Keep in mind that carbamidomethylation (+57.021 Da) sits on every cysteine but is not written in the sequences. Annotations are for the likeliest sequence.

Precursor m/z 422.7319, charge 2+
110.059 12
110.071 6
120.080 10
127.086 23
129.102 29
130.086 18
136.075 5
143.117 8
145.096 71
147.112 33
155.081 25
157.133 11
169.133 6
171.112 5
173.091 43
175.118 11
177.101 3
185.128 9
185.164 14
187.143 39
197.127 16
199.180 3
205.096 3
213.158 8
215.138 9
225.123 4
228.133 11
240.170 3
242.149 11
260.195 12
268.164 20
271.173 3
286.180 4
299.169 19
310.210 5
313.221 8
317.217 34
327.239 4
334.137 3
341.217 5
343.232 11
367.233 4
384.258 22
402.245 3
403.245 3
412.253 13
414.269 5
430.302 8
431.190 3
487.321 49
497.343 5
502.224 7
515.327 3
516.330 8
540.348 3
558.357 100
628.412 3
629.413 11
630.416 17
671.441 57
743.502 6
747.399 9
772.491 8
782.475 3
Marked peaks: {"147.11": "y1", "343.23": "y3", "414.27": "y4", "747.40": "y7", "155.08": "b2", "431.19": "b4", "502.22": "b5", "129.10": "y1-H2O", "130.09": "y1-NH3", "127.09": "a2", "120.08": "imm(F)"}
Peptide call: PGFEAPVK
Confidence: 65%
Lower-ranked matches: none

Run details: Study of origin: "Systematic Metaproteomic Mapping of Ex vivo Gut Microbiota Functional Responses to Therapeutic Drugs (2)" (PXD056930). Recorded for this sample: organism: human gut metagenome; material: feces (ex vivo cultured gut microbiota). The peptides result from digestion with trypsin. The instrument was Orbitrap Exploris 480, and the fragmentation method was HCD.